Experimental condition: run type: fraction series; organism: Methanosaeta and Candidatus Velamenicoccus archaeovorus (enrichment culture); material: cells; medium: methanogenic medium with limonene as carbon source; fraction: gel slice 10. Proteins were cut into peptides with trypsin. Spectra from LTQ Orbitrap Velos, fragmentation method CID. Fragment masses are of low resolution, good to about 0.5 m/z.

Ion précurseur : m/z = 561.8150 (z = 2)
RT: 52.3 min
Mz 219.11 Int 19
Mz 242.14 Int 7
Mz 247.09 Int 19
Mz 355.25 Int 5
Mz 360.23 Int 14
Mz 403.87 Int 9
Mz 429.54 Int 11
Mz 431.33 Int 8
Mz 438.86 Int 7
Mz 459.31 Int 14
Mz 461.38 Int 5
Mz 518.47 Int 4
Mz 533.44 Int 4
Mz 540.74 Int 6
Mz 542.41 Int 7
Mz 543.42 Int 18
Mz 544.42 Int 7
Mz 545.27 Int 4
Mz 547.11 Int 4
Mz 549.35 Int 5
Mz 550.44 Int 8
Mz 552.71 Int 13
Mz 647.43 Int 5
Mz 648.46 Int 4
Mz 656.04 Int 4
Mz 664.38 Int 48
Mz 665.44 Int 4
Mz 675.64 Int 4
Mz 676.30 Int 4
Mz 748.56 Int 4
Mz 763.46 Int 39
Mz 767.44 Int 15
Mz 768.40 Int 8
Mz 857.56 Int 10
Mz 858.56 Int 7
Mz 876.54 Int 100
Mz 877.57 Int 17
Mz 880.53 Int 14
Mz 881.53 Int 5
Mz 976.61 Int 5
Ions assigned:
  664.38 y6+
  763.46 y7+ +V
  876.54 y8+ +L
  438.86 y8++
  247.09 b2+ +FV
  360.23 b3+ +L
  459.31 b4+ +V
  748.56 b7+ +TGM
  976.61 b9+ +EV
  647.43 y6-NH3+
  542.41 b5-H2O+
  219.11 a2+
  431.33 a4+
  552.71 parent-H2O++
  665.44 y6+ isotope
Best candidate: FVLVTGMEVK
Estimated confidence: 99%
Mods: none
Molecular formula: C52H87N11O14S
Share of listed intensity explained: 62%
Bonds covered: 5 of 9
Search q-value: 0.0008
Neutral mass: 1121.615 Da